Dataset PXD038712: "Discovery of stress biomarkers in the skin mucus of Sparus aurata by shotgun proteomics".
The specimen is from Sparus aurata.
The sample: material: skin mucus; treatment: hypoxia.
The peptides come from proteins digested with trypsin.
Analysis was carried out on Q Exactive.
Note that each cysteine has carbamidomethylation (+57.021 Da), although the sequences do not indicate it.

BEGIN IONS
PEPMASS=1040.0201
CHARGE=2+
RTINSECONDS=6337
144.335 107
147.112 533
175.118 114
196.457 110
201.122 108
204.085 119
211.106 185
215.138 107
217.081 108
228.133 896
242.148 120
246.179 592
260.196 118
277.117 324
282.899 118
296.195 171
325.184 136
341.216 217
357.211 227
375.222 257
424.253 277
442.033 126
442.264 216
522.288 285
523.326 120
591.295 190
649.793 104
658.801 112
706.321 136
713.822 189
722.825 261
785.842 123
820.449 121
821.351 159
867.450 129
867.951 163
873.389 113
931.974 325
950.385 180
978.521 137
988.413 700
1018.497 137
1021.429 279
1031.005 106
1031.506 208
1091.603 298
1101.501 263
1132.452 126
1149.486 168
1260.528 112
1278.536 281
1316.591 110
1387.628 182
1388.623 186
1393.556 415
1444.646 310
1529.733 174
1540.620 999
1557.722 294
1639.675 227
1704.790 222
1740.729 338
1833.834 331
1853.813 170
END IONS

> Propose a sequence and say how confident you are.
TDELREEDIGTGAGLFEVK
Probability: 0.99

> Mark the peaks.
{"y1": 147.112, "b2": 217.081, "AGL internal": 242.148, "y2": 246.179, "FE internal": 277.117, "y3-H2O": 357.211, "y3": 375.222, "y4": 522.288, "b12-H2O^2+": 649.793, "b12^2+": 658.801, "b14-H2O^2+": 713.822, "b14^2+": 722.825, "y8": 820.449, "y16^2+": 867.450, "y16^2+ isotope": 867.951, "b7": 873.389, "y17^2+": 931.974, "y10": 978.521, "b8": 988.413, "parent-H2O^2+": 1031.005, "parent-NH3^2+": 1031.506, "y11": 1091.603, "b9": 1101.501, "b12": 1316.591, "b13": 1387.628, "b13 isotope": 1388.623, "b14": 1444.646, "a15": 1529.733, "b15": 1557.722, "b16": 1704.790, "b17": 1833.834}

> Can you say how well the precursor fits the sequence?
Theoretical m/z = 1040.0157, thus error = +4.3 ppm.